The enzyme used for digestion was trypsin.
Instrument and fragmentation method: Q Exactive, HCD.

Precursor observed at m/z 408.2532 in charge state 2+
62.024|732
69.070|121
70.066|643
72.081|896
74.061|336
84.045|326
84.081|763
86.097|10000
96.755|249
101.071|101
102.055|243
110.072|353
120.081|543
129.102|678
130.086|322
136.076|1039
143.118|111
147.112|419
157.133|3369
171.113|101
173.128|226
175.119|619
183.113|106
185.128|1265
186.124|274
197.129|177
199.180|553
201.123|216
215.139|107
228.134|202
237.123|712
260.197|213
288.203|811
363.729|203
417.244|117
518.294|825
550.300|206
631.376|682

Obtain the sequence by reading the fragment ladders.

The precursor, m/z 408.2532 with charge state 2+, has neutral mass 814.492 Da.

y series, C-terminal residue first, counted from water plus a proton (19.018):
y1 175.119: +156.101 = R
y2 288.203: +113.084 = L/I
y3 417.244: +129.041 = E
y4 518.294: +101.050 = T
y5 631.376: +113.082 = L/I
MH+ exceeds the last y ion by 184.12, corresponding to tentatively A + L/I, order unknown

Putting the steps together: <184.12>LTELR. This is not a full sequence. Each L may be isoleucine.

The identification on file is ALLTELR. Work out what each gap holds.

184.12 Da is AL, whose residues add up to 184.121.
Its calculated mass is 814.491 Da, and the precursor gives 814.492.

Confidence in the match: 0.98
Annotation: immonium L/I 86.097; a2 157.133; b2 185.128; y4 518.294; y2 288.203; y5 631.376; y1 175.119; immonium T 74.061; immonium E-18 84.045; immonium E 102.055; y6-18^2 363.729; internal-LT-18 197.129; y3 417.244; internal-LT 215.139